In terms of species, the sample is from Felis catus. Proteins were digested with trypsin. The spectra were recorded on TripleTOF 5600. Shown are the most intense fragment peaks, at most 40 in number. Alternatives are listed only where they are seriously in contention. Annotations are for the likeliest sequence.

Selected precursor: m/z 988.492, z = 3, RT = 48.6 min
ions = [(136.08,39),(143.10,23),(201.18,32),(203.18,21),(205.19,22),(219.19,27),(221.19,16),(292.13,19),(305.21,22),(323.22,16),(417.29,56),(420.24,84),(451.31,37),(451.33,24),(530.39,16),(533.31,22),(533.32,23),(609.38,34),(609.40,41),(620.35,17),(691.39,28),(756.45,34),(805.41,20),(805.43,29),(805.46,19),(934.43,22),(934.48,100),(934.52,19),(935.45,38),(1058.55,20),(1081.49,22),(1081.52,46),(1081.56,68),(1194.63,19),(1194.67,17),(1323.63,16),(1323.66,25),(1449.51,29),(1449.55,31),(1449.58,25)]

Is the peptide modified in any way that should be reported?
Yes - an iTRAQ 8-plex tag on the N-terminus and an iTRAQ 8-plex tag on K21.

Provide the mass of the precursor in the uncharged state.
(m/z − 1.00728) × 3 = 2962.454 Da.

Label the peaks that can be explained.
[(451.31, "y1 +K[iTRAQ8plex]"), (609.40, "y3 +GT"), (756.45, "y4 +F"), (1058.55, "y7 +GNM"), (420.24, "b1 +[iTRAQ8plex]-D"), (533.32, "b2 +I"), (620.35, "b3 +S"), (691.39, "b4 +A"), (805.43, "b5 +N"), (934.48, "b6 +E"), (1081.56, "b7 +F"), (1194.63, "b8 +L"), (1323.66, "b9 +E"), (136.08, "Y immonium"), (305.21, "whole tag")]

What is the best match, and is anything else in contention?
[iTRAQ8plex]-DISANEFLEFGSYQGNMFGTK[iTRAQ8plex] - 99%

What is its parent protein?
55 kDa erythrocyte membrane protein (MPP1, A0ABI7VTB0), residues 342 to 362.